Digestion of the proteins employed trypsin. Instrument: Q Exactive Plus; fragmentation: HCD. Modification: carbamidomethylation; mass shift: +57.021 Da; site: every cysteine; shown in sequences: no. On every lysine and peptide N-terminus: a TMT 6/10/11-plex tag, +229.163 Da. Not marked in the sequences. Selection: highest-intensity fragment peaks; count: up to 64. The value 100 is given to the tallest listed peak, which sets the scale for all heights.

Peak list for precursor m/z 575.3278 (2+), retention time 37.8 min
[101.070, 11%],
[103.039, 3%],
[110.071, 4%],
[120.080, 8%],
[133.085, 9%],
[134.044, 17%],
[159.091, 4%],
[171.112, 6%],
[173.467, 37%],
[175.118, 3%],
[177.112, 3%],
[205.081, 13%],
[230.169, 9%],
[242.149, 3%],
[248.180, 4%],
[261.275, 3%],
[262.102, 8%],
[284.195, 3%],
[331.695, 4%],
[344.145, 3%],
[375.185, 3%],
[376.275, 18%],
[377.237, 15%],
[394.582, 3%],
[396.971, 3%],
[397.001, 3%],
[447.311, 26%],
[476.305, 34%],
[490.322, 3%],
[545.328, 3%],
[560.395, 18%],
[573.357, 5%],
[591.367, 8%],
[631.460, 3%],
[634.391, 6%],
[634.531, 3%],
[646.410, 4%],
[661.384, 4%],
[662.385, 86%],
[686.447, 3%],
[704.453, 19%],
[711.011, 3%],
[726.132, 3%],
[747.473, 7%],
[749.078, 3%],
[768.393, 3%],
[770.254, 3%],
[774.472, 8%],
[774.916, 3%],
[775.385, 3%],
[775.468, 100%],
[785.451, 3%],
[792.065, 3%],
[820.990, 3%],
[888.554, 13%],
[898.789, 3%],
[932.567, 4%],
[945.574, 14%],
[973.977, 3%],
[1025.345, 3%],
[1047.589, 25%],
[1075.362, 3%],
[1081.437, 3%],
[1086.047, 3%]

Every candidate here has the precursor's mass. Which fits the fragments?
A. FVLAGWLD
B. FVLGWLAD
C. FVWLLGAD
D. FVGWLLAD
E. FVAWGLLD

Pick C, FVWLLGAD. A count of matched b and y ions gives 3 for A, 6 for B, 10 for C, 5 for D and 3 for E.

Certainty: 99%
Fragment ions:
120.080  imm. F
134.044  y1
159.091  imm. W
171.112  int LG
205.081  y2
230.169  whole tag
242.149  int LGA
262.102  y3
284.195  int LLG
375.185  y4
377.237  b1
476.305  b2
634.391  a3
662.385  b3
747.473  a4
775.468  b4
888.554  b5
945.574  b6